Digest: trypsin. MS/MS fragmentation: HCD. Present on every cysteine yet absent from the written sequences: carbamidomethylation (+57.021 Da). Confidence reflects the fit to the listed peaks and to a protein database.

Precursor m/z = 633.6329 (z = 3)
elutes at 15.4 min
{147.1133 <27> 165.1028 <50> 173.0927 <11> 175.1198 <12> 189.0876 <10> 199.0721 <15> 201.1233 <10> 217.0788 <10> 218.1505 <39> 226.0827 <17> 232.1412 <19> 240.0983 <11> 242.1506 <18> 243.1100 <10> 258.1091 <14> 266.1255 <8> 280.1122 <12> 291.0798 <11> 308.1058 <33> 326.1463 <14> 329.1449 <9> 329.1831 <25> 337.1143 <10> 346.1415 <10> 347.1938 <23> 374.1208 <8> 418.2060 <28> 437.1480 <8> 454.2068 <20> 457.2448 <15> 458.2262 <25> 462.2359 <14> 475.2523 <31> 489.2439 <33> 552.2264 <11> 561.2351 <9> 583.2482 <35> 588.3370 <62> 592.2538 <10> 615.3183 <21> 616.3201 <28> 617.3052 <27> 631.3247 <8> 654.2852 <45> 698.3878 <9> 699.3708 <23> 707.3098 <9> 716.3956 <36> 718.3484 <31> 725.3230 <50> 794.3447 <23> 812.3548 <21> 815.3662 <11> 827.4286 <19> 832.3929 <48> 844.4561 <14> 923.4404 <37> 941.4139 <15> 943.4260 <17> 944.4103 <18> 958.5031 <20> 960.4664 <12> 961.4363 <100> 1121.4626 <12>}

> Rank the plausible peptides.
STHQEAASENQQLQEAK (prob. 99%)

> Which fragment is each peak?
{"588.34": "y5", "725.32": "b7", "654.29": "b6", "218.15": "y2", "716.40": "y6", "583.25": "b5", "475.25": "y4", "147.11": "y1", "329.18": "y3-H2O", "458.23": "y4-NH3", "699.37": "y6-NH3", "794.34": "b8-H2O", "347.19": "y3", "812.35": "b8", "454.21": "b4", "958.50": "y8", "827.43": "y7-NH3", "242.15": "internal QL", "457.24": "y4-H2O", "326.15": "b3", "844.46": "y7", "258.11": "internal QE", "240.10": "internal QE-H2O", "243.11": "internal NQ", "592.25": "b11^2+", "201.12": "y2-NH3", "189.09": "b2", "707.31": "b7-H2O", "329.14": "internal QEA", "698.39": "y6-H2O", "266.13": "internal HQ"}

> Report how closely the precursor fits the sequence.
Calculation gives m/z 633.6328, hence an error of +0.1 ppm.

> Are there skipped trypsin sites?
No missed cleavages.